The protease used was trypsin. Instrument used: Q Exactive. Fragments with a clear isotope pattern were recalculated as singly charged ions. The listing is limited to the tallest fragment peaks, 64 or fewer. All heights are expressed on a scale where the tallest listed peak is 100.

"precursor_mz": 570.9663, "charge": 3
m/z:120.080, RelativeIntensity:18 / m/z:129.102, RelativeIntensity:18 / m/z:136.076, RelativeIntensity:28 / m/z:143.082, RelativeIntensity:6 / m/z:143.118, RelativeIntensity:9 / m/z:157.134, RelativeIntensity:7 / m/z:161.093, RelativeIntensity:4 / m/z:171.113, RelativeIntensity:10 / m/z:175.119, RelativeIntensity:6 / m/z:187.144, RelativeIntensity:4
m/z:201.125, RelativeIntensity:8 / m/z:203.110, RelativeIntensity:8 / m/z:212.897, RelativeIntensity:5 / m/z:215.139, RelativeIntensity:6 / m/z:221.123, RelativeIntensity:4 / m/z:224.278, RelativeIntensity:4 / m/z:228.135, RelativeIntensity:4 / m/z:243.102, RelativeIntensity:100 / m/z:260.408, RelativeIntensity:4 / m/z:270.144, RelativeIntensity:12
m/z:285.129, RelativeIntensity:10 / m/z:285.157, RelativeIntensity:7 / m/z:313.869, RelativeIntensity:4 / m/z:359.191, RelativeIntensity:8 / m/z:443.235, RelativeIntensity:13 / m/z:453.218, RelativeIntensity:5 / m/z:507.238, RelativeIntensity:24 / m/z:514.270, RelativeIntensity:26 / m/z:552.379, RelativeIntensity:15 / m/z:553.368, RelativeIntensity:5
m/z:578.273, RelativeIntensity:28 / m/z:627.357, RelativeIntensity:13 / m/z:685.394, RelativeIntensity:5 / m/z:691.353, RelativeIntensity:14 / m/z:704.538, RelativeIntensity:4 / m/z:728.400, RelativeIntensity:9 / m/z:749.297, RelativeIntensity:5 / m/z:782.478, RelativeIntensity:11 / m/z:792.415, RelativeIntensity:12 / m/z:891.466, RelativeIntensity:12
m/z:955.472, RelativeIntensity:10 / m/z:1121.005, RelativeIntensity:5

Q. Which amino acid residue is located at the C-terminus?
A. It is arginine (R).

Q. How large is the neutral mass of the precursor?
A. 1709.877 Da, which is the difference m/z − 1.00728 multiplied by 3.

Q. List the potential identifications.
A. STVAVNLAYTLAGM(ox)GAR - 99%

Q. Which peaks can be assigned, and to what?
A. 175.119 y1, 507.238 y5, 578.273 y6, 691.353 y7, 792.415 y8, 955.472 y9, 359.191 b4, 685.394 b7, 443.235 y5-CH4SO, 627.357 y7-CH4SO, 270.144 b3-H2O, 161.093 a2, 285.157 int. AVN, 136.076 Imm-Y

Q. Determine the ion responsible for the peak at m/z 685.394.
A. m/z 685.394 is due to b7, that is, the first 7 residues (STVAVNL), charge 1+.

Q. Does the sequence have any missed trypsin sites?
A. No site was missed.